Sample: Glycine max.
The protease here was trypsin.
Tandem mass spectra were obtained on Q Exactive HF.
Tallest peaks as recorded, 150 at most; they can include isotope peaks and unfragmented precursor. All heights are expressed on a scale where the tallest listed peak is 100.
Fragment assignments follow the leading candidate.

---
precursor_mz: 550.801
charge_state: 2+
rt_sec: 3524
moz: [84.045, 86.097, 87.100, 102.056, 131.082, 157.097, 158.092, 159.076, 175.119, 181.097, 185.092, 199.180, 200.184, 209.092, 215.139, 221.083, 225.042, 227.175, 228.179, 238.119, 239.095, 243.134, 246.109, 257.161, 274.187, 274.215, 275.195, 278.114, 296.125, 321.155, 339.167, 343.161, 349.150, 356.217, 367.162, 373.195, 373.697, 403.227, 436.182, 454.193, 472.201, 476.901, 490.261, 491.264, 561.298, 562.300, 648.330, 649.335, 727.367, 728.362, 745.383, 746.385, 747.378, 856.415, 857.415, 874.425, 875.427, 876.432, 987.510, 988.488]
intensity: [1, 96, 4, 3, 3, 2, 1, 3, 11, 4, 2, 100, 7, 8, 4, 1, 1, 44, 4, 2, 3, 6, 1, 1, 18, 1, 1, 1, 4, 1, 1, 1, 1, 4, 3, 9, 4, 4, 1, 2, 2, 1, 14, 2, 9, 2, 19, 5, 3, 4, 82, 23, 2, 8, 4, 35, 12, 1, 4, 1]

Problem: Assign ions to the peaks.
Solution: 199.18 a2+ | 86.10 immonium L/I | 745.38 y7+ | 227.18 b2+ | 874.43 y8+ | 746.39 y7+ isotope | 648.33 y6+ | 274.19 y2+ | 490.26 y4+ | 875.43 y8+ isotope | 175.12 y1+ | 373.20 y7++ | 561.30 y5+ | 856.42 y8-H2O+ | 200.18 a2+ isotope | 243.13 int(IE) | 649.34 y6+ isotope | 87.10 immonium L/I isotope | 403.23 y3+ | 215.14 int(IE-CO) | 228.18 b2+ isotope | 373.70 y7++ isotope | 857.42 y8-H2O+ isotope | 356.22 b3+ | 987.51 y9+ | 728.36 y7-NH3+ | 131.08 int(SA-CO) | 159.08 int(SA) | 727.37 y7-H2O+ | 102.06 immonium E | 185.09 int(PS) | 491.26 y4+ isotope | 472.20 int(PSASE) | 562.30 y5+ isotope | 157.10 int(PS-CO) | 876.43 y8+ 2nd isotope | 84.05 immonium E-H2O | 257.16 y2-NH3+ | 246.11 int(SAS) | 158.09 y1-NH3+ | 343.16 int(PSAS)

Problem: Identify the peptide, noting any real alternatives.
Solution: IIEPSASEVR
Probability: 99%